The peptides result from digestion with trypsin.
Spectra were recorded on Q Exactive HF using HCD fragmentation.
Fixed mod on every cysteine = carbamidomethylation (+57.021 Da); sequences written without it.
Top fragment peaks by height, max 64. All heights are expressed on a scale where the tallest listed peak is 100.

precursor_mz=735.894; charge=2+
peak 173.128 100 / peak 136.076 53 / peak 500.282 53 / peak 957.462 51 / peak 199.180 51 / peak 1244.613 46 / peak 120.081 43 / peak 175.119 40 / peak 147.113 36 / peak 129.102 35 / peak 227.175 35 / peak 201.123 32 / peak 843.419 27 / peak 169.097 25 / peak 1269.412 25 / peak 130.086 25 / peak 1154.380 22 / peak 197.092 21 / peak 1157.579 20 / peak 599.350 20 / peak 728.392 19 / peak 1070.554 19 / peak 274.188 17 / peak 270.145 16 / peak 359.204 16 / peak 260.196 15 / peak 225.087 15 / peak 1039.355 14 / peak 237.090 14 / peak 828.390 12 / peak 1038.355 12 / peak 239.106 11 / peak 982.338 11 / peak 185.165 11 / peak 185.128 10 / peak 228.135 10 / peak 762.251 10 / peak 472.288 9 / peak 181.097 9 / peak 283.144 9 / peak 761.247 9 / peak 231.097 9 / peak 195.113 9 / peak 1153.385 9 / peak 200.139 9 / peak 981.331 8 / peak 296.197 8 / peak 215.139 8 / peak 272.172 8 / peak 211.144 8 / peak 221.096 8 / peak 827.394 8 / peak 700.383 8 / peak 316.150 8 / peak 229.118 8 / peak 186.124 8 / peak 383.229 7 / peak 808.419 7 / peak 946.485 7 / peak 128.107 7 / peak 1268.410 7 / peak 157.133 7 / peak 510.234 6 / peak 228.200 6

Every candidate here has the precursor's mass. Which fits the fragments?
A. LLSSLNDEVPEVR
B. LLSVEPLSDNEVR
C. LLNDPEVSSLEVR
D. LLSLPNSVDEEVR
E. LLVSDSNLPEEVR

A; LLSSLNDEVPEVR. b and y ion matches: 11 for A, 5 for B, 4 for C, 5 for D and 4 for E.

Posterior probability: 0.99
Fragment assignments: {"500.282": "y4+", "957.462": "y8+", "199.180": "a2+", "1244.613": "y11+", "175.119": "y1+", "227.175": "b2+", "843.419": "y7+", "1157.579": "y10+", "599.350": "y5+", "728.392": "y6+", "1070.554": "y9+", "274.188": "y2+", "296.197": "b3-H2O+", "383.229": "b4-H2O+"}